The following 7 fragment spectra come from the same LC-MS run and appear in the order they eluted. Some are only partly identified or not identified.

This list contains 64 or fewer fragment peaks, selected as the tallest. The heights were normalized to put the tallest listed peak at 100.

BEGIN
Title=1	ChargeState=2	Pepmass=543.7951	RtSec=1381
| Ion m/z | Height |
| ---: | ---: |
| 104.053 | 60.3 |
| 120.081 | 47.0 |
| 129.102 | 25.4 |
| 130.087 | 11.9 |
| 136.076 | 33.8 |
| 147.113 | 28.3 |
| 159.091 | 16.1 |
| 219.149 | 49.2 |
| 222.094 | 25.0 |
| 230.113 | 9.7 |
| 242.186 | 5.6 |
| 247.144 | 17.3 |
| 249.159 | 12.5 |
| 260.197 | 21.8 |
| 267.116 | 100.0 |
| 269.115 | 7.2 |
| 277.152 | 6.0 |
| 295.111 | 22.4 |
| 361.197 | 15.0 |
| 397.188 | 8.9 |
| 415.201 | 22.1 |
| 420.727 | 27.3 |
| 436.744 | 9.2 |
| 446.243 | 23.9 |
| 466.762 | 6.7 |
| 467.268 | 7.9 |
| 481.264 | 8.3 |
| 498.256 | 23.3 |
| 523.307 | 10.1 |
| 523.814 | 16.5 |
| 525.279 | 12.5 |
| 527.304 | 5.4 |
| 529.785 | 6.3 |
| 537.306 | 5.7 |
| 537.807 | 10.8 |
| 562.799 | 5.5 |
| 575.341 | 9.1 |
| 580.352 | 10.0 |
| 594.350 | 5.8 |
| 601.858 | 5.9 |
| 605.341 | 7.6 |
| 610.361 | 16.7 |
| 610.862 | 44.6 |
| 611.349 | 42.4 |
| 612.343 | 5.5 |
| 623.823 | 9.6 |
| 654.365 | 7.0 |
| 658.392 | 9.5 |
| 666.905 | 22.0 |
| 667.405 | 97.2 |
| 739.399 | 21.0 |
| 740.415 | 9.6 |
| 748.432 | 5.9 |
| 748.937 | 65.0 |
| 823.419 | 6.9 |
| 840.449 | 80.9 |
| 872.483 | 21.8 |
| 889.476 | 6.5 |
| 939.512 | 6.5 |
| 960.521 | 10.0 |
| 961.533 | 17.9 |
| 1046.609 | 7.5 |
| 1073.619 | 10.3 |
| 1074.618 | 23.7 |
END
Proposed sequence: FVTQLHRW - 0.99
Elemental formula: C52H75N15O11 | Calculated monoisotopic mass: 1085.5770 Da | Bonds covered: 5 of 7 | Protein's organism: Akkermansia muciniphila
Peak assignments:
840.449  y6+
219.149  a2+
120.081  imm F
420.727  y6++
498.256  y3+
739.399  y5+
247.144  b2+
159.091  imm W
361.197  y2+
823.419  y6-NH3+
939.512  y7+

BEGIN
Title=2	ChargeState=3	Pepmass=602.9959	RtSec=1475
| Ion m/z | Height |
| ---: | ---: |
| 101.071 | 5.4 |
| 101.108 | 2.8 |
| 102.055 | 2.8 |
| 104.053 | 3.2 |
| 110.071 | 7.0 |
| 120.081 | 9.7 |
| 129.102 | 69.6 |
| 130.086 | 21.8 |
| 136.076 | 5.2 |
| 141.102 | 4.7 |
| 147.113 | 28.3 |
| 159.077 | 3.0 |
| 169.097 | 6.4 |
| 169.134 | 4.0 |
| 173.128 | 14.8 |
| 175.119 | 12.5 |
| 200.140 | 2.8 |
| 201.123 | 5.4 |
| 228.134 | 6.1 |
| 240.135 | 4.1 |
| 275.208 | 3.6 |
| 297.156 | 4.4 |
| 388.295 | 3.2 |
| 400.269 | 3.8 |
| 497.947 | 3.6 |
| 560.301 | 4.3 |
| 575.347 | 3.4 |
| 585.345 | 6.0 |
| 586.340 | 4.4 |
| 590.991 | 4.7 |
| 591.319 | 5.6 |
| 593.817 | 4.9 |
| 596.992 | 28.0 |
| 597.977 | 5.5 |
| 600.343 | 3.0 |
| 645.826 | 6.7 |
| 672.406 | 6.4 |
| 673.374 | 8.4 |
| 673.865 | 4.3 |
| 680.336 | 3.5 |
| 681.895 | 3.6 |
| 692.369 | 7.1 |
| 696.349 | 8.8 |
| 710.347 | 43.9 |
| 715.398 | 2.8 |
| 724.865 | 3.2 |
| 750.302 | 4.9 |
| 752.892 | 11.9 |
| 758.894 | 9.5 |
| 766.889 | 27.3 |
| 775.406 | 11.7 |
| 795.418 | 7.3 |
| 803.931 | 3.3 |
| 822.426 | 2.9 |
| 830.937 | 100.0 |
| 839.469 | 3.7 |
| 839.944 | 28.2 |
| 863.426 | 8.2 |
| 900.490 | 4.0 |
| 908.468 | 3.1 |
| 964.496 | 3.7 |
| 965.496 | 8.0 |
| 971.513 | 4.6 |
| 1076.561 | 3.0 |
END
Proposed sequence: SLDEYRRQLEELKK - 0.90
Elemental formula: C78H131N23O26 | Calculated monoisotopic mass: 1805.9636 Da | Bonds covered: 7 of 13 | Protein's organism: Akkermansia muciniphila
Peak assignments:
830.937  b13++
129.102  y1-H2O+
710.347  b11++
147.113  y1+
596.992  parent-H2O+++
766.889  b12++
130.086  y1-NH3+
173.128  a2+
795.418  y12-NH3++
645.826  b10++
101.071  imm Q
201.123  b2+
136.076  imm Y
681.895  y10++
275.208  y2+
497.947  y11+++
803.931  y12++
388.295  y3+
822.426  b13-NH3++
102.055  imm E
101.108  imm K

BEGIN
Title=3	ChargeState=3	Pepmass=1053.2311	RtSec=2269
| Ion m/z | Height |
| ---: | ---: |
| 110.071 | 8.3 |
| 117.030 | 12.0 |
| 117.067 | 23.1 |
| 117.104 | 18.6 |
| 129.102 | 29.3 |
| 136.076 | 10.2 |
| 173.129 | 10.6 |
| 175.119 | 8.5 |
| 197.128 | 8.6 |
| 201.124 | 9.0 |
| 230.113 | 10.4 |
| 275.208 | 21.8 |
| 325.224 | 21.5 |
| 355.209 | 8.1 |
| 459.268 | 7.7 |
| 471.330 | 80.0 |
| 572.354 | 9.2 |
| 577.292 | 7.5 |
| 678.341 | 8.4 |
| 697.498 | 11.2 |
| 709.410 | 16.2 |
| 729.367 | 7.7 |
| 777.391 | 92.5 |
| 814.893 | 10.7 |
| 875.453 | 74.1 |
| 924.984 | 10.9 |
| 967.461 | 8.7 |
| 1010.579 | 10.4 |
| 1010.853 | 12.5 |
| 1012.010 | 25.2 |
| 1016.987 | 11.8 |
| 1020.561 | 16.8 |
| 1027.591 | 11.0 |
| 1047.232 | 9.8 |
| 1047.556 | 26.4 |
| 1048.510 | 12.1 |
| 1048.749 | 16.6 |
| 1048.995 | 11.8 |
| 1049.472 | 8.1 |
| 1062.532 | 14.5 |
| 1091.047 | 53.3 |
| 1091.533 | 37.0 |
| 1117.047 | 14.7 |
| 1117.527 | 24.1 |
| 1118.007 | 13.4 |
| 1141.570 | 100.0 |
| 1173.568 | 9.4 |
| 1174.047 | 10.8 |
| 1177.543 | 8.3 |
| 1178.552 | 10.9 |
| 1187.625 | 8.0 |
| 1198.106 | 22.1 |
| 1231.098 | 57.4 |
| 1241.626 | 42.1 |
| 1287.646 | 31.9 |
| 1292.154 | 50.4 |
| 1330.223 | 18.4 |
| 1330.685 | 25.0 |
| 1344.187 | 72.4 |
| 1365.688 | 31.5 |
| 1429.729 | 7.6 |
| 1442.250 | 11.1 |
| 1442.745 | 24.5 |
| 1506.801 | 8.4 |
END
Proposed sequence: YFRFSALSEAQGRDYAAVAELDIIPVKK - 0.90
Elemental formula: C145H225N37O42 | Calculated monoisotopic mass: 3156.6608 Da | Bonds covered: 9 of 27 | Protein's organism: Akkermansia muciniphila
Peak assignments:
471.330  y4+
1344.187  b24++
1231.098  b22++
1287.646  b23++
129.102  y1-H2O+
1047.556  parent-NH3+++
1442.745  b26++ isotope
275.208  y2+
325.224  int PVK
1020.561  y19-NH3++
1117.047  b20++
1016.987  b18++
697.498  y6+
1442.250  b26++
814.893  b14++
136.076  imm Y
1047.232  parent-H2O+++
1173.568  b21++
967.461  b17++
Probably mixed in: RSPQSLYSEEIATMEGGHEELYNQNDAEGFIHLNGLR, charge 4, m/z 1052.00; its peaks: y1+ 175.119, y4+ 459.268, y5+ 572.354, y6+ 709.410, b9+ 1048.510, b10+ 1177.543

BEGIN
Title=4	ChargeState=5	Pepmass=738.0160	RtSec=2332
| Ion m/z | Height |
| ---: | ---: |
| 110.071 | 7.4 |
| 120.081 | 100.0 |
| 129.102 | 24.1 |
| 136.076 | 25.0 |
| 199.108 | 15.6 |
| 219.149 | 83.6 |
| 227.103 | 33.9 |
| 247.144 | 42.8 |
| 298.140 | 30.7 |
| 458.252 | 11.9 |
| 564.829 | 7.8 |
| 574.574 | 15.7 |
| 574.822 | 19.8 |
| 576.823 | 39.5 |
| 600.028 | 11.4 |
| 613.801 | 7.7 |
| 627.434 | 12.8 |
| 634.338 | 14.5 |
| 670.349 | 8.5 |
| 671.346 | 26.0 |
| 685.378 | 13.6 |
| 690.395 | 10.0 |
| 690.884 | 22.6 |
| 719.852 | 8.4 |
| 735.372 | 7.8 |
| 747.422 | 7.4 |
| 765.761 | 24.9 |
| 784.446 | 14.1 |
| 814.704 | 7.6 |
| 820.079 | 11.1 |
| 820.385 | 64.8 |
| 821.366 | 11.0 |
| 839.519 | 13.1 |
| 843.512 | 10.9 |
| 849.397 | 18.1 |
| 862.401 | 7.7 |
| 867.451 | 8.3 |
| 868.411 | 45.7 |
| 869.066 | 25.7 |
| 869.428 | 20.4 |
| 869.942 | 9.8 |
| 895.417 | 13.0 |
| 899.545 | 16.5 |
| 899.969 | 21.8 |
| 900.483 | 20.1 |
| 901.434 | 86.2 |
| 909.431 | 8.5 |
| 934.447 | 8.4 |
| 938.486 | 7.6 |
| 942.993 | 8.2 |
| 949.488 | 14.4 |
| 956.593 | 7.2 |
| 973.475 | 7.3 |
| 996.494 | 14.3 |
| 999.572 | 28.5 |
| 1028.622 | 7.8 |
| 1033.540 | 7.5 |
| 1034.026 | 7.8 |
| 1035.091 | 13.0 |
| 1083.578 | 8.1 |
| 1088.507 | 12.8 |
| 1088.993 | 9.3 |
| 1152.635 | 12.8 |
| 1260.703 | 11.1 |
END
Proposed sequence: KITFPIYQSLSIPEAPCPGGLPHAVLIGANGKVVAK - 0.60
Peak assignments:
120.081  imm F
298.140  int PEA
999.572  y21++
136.076  imm Y
765.761  y24+++
129.102  y1-H2O+
899.545  y19++
1035.091  y22++
600.028  y19+++
1260.703  b11-H2O+
843.512  y9+
690.395  y22+++
110.071  imm H
956.593  y10+

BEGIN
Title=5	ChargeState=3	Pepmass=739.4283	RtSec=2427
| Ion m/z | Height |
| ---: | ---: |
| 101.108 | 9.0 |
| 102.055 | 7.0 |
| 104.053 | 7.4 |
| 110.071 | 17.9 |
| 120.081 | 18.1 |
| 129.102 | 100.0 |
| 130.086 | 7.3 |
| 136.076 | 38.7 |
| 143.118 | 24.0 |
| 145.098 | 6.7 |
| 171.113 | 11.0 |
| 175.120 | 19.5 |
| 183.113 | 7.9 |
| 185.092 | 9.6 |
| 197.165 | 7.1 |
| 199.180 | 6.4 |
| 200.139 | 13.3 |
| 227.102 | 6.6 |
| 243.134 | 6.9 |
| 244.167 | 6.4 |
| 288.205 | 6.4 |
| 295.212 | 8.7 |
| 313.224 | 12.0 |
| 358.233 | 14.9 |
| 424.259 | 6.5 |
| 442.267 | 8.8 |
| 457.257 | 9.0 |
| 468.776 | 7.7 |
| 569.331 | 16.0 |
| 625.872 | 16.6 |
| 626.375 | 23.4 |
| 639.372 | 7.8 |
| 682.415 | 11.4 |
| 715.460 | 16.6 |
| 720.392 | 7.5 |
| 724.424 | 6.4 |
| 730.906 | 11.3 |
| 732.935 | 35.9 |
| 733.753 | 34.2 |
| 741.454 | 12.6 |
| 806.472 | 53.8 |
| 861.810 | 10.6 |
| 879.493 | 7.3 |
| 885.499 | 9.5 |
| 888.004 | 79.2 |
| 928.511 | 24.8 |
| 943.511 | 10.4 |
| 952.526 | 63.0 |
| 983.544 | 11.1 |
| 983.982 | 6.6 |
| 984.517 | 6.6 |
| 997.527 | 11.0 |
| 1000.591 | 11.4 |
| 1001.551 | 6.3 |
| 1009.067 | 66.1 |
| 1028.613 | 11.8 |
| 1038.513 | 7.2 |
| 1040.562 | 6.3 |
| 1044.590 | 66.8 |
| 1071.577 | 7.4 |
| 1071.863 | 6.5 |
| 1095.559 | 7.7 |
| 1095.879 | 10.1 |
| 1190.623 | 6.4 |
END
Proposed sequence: KALEYFTLIHAVDSLRLAR - 0.99
Elemental formula: C102H166N28O27 | Calculated monoisotopic mass: 2215.2477 Da | Bonds covered: 12 of 18 | Protein's organism: Akkermansia muciniphila
Peak assignments:
888.004  y15++
1044.590  y18++
1009.067  y17++
952.526  y16++
806.472  y14++
136.076  imm Y
732.935  y13++
733.753  parent-NH3+++
143.118  int AV-CO
626.375  y11++ isotope
175.120  y1+
120.081  imm F
110.071  imm H
625.872  y11++
715.460  y6+
569.331  y10++
358.233  y6++
200.139  b2+
313.224  b3+
1000.591  y9+
682.415  y12++
171.113  int AV
101.108  a1+
442.267  b4+
295.212  b3-H2O+
183.113  b2-NH3+
879.493  y15-NH3++
102.055  imm E
243.134  int LE
424.259  b4-H2O+
724.424  y13-NH3++

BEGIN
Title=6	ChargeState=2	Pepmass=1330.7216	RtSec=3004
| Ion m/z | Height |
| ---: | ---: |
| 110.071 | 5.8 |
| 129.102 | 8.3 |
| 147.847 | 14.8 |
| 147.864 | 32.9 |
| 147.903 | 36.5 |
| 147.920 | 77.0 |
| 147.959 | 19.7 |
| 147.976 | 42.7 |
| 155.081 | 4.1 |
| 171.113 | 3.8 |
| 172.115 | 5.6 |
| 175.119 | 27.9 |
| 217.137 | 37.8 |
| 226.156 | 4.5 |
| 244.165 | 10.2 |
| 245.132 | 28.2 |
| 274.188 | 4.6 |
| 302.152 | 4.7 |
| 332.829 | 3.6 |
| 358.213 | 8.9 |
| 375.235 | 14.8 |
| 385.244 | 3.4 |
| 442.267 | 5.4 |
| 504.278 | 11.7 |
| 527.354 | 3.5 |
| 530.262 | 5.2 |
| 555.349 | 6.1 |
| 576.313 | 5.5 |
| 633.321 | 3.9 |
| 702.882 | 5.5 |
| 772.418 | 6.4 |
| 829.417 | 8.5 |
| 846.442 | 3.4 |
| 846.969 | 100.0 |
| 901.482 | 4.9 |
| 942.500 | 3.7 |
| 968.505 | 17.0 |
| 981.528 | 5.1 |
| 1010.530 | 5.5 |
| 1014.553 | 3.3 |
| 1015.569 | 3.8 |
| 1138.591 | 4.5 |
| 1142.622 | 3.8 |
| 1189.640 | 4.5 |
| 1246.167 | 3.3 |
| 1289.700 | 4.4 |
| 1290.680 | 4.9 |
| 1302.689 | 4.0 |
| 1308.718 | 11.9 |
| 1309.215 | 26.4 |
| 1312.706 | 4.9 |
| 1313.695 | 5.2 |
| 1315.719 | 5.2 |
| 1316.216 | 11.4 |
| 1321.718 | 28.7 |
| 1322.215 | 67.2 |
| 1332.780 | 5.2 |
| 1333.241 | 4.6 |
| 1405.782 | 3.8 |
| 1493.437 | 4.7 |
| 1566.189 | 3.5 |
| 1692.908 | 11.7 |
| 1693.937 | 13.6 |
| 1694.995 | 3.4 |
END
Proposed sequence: VALTGLSGGPDLSSVFSLLGREETVR - 0.99
Elemental formula: C116H194N32O39 | Calculated monoisotopic mass: 2659.4181 Da | Bonds covered: 12 of 25 | Protein's organism: Akkermansia muciniphila
Peak assignments:
846.969  y15++
1322.215  parent-NH3++
1321.718  parent-H2O++
175.119  y1+
968.505  b11+
375.235  y3+
504.278  y4+
358.213  y3-NH3+
829.417  y7-NH3+
555.349  b6+
442.267  b5+
274.188  y2+
1138.591  y22++
155.081  int GP
633.321  y5+
1405.782  y12+
1142.622  y10-NH3+
171.113  b2+
942.500  y8-NH3+
527.354  a6+
846.442  y7+
385.244  b4+
1014.553  b21++

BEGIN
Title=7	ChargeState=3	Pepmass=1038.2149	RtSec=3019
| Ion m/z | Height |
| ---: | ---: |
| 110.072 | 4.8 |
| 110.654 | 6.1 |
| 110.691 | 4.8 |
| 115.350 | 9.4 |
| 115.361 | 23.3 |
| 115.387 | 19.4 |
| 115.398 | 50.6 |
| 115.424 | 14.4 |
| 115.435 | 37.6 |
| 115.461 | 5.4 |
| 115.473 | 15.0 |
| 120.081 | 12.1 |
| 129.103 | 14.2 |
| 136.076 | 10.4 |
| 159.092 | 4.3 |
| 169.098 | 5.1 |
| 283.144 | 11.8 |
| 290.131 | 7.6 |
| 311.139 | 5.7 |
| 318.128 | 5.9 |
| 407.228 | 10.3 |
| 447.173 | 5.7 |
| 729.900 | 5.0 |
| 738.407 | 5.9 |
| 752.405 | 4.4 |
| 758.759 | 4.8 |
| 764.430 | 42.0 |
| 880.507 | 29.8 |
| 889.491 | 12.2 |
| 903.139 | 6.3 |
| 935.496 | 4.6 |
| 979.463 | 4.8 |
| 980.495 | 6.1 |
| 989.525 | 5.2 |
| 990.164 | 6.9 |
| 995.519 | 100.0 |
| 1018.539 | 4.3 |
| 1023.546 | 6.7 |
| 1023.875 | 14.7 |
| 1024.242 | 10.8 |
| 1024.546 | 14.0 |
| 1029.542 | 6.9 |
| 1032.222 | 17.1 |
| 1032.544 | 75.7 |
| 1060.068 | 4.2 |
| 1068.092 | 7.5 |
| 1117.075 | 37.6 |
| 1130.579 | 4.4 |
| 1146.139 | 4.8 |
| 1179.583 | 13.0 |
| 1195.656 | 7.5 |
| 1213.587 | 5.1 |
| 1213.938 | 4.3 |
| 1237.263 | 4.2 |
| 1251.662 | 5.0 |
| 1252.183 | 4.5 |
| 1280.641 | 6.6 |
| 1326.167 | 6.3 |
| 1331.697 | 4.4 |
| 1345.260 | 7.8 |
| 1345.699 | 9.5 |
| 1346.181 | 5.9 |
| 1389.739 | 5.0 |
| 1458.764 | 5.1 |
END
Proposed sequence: MWEFLDRFINITAPNIRDFRGLPYK - 0.90
Elemental formula: C146H218N38O36S | Calculated monoisotopic mass: 3111.6117 Da | Bonds covered: 8 of 24 | Protein's organism: Akkermansia muciniphila
Peak assignments:
995.519  y8+
1032.544  parent-NH3+++
1117.075  b18++
880.507  y7+
1032.222  parent-H2O+++
129.103  y1-H2O+
889.491  y22+++
120.081  imm F
136.076  imm Y
407.228  y3+
290.131  a2+
1068.092  y18++
738.407  y12++
318.128  b2+
447.173  b3+
1458.764  y12-NH3+
169.098  int AP
1389.739  y23-NH3++
1251.662  y21-NH3++
729.900  y12-NH3++
1146.139  y19++
159.092  imm W

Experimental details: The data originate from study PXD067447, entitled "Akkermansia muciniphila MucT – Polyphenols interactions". The biological source of the sample is Akkermansia muciniphila ATCC BAA-835. Protease: trypsin. Instrument: Orbitrap Exploris 480 (fragmentation by HCD).